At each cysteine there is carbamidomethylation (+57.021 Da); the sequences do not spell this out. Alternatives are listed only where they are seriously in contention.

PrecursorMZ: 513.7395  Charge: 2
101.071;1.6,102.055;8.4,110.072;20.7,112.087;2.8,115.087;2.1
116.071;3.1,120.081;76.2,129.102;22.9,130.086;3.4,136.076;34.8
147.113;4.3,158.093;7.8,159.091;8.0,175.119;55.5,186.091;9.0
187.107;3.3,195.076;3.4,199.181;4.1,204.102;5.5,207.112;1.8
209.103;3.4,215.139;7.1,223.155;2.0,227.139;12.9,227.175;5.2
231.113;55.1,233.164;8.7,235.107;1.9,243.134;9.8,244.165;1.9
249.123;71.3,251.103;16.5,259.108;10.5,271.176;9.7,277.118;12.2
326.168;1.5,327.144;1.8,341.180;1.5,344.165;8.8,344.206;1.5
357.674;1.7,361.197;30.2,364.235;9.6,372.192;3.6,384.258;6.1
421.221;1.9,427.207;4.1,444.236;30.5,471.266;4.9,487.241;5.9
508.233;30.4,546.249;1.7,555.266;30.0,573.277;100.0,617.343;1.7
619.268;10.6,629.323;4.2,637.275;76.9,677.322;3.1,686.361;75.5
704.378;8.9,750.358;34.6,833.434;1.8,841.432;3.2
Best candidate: EFIEM[Oxidation]WR (very high)
Mods: oxidation on M5
Matched intensity: 66%
Protein: tRNA methyltransferase 10 homolog C (TRMT10C, Q7L0Y3)
Species: Homo sapiens
Precursor neutral mass: 1025.464 Da
Stretches of unproven order: E1-F2
Matched peaks: 175.119 is y_1 +R, 361.197 is y_2 +W, 508.233 is y_3 +M[Oxidation], 637.275 is y_4 +E, 750.358 is y_5 +I, 277.118 is b_2 +EF, 158.093 is y_1-NH3, 444.236 is y_3-CH4SO, 573.277 is y_4-CH4SO, 619.268 is y_4-H2O, 686.361 is y_5-CH4SO, 833.434 is y_6-CH4SO, 259.108 is b_2-H2O, 372.192 is b_3-H2O, 102.055 is a_1, 249.123 is a_2, 215.139 is internal IE-CO, 243.134 is internal IE, 112.087 is Imm-R-NH3, 120.081 is Imm-F, 159.091 is Imm-W

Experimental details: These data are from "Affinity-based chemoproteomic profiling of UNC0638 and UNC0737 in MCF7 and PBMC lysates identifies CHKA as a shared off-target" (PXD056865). The biological source of the sample is Homo sapiens. Recorded for this sample: strain: MCF7; material: whole cell lysate; extract: affinity pull-down on immobilised UNC0965 (biotinylated UNC0638). Enzyme: trypsin. Spectrometer: Q Exactive. Fragments with a clear isotope pattern were recalculated as singly charged ions.